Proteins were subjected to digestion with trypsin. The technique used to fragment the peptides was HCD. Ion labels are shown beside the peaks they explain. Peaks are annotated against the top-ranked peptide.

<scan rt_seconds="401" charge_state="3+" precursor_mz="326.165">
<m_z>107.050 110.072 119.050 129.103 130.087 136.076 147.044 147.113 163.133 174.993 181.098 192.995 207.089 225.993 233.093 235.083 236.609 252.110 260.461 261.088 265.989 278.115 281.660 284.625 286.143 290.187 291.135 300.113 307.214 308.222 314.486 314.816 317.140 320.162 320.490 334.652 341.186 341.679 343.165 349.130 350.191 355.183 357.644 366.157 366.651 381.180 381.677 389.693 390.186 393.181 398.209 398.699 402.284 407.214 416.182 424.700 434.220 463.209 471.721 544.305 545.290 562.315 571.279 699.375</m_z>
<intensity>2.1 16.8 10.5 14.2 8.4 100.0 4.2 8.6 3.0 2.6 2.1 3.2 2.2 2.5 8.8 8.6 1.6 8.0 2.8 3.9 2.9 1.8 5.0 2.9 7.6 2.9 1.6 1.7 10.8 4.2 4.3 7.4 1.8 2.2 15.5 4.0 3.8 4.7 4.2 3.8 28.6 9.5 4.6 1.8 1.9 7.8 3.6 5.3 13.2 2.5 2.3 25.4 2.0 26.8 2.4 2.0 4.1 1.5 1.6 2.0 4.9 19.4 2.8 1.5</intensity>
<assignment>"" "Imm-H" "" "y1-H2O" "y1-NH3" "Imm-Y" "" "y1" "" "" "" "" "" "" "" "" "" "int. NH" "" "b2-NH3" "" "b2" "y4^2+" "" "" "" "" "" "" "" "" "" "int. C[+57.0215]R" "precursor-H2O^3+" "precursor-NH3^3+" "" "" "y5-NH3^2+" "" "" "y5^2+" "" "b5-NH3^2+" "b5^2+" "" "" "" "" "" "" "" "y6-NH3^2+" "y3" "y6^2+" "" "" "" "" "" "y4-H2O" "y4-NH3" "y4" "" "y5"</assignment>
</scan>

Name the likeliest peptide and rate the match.
YNHC[+57.0215]RVK
Match confidence: confident, 99%